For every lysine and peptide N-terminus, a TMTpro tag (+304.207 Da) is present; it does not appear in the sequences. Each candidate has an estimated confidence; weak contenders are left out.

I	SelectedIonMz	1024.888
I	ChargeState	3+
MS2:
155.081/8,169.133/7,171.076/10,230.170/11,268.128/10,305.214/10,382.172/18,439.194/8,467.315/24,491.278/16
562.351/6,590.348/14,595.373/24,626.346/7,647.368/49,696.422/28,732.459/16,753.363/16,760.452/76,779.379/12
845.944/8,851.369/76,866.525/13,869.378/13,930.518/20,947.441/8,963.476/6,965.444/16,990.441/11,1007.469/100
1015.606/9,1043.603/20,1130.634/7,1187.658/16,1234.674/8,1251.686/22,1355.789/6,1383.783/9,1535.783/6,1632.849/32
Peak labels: -
Ranking: no reliable match

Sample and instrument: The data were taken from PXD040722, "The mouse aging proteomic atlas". The specimen is from Mus musculus. For digestion, trypsin was used. The peptides were measured on Orbitrap Fusion Lumos.